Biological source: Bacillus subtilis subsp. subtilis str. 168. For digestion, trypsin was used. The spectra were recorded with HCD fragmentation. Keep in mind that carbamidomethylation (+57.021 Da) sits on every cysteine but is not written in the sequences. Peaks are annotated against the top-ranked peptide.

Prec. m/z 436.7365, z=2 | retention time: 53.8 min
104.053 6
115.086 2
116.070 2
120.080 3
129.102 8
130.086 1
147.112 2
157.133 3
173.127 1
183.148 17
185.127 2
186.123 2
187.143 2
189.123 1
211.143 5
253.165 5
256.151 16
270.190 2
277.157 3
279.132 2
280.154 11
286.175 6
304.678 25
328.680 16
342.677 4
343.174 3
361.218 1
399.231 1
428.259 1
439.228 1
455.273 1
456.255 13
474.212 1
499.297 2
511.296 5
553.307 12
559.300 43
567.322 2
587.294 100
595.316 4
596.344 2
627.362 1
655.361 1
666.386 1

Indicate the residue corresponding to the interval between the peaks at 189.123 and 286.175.
Here the gap is 97.052, a match for proline (P) with its residue mass of 97.053.

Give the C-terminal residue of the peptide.
Residue: glycine (G).

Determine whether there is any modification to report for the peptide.
Nope.

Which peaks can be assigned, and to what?
y2 +IG at 189.123, y3 +P at 286.175, b2 +LR at 270.190, b3 +E at 399.231, b4 +G at 456.255, b5 +M at 587.294, b6^2+ +P at 342.677, b2-NH3 at 253.165, b4-NH3 at 439.228, a4 at 428.259, a5 at 559.300, int PI-CO at 183.148, int PI at 211.143, int REGM at 474.212, imm. M at 104.053

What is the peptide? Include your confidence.
LREGMPIG, good, 95%